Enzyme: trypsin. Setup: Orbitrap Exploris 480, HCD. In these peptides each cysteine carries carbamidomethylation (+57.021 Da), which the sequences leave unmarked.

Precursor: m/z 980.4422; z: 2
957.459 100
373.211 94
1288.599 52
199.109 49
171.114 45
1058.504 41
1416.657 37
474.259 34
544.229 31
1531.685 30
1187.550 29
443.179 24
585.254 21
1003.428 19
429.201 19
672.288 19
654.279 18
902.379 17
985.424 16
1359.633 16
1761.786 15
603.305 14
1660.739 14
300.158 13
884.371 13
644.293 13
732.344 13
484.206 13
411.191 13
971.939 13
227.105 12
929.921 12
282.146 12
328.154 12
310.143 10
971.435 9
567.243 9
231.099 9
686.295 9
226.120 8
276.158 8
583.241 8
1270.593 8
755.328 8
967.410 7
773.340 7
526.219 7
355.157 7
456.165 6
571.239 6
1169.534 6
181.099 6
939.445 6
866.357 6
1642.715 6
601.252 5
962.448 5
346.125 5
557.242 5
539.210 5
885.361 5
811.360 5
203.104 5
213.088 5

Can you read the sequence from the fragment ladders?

The neutral mass of the precursor (m/z 980.4422, 2+) is 1958.870 Da.

y ladder, starting at 19.018 for water plus a proton, read from the C-terminus:
y2 276.158: +257.140 = a mass that would fit E + K, or R + T
y3 373.211: +97.053 = P
y4 474.259: +101.048 = T
y5 603.305: +129.046 = E
y6 732.344: +129.039 = E
y8 957.459: +225.115 = a mass that would fit P + Q
y9 1058.504: +101.045 = T
y10 1187.550: +129.046 = E
y11 1288.599: +101.049 = T
y12 1359.633: +71.034 = A
y13 1416.657: +57.024 = G
y14 1531.685: +115.028 = perhaps D
y15 1660.739: +129.054 = E
y16 1761.786: +101.047 = T
Whole peptide (MH+) minus the last y ion: 198.09 = a mass that would fit P + T

b ladder, starting at 1.007 for a proton, read from the N-terminus:
b2 199.109: +198.102 = a mass that would fit P + T
b3 300.158: +101.049 = T
b4 429.201: +129.043 = E
b5 544.229: +115.028 = perhaps D
b6 601.252: +57.023 = G
b7 672.288: +71.036 = A
b8 773.340: +101.052 = T
b9 902.379: +129.039 = E
b10 1003.428: +101.049 = T

Result: <198.102>TE<115.028>GATET<225.115>EETP<257.140>, incomplete where a mass is shown.

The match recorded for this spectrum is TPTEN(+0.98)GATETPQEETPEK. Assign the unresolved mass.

198.102 = TP (calculated 198.100)
115.028 = N(+0.98) (calculated 115.027)
225.115 = PQ (calculated 225.111)
257.140 = EK (calculated 257.138)
Peptide mass: 1958.859 Da (calculated).

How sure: 99%
Fragment assignments: y(2) at 276.158; y(3) at 373.211; y(4) at 474.259; y(5) at 603.305; y(6) at 732.344; y(8) at 957.459; y(9) at 1058.504; y(10) at 1187.550; y(11) at 1288.599; y(12) at 1359.633; y(13) at 1416.657; y(14) at 1531.685; y(15) at 1660.739; y(16) at 1761.786; y(17)²⁺ at 929.921; b(2) at 199.109; b(3) at 300.158; b(4) at 429.201; b(5) at 544.229; b(6) at 601.252; b(7) at 672.288; b(8) at 773.340; b(9) at 902.379; b(10) at 1003.428; y(8)-H2O at 939.445; y(10)-H2O at 1169.534; y(11)-H2O at 1270.593; y(15)-H2O at 1642.715; b(2)-H2O at 181.099; b(3)-H2O at 282.146; b(4)-H2O at 411.191; b(5)-H2O at 526.219; b(6)-H2O at 583.241; b(7)-H2O at 654.279; b(8)-H2O at 755.328; b(9)-H2O at 884.371; b(9)-NH3 at 885.361; b(10)-H2O at 985.424; a(2) at 171.114; a(7) at 644.293; p-H2O²⁺ at 971.435; p-NH3²⁺ at 971.939; internal TE-CO at 203.104; internal TE-H2O at 213.088; internal PQ at 226.120; internal PE at 227.105; internal TE at 231.099; internal PTE-H2O at 310.143; internal PTE at 328.154; internal TEN(+0.98) at 346.125; internal PTEN(+0.98) at 443.179; internal PQEE at 484.206; internal PTEN(+0.98)GA at 571.239; internal PQEET at 585.254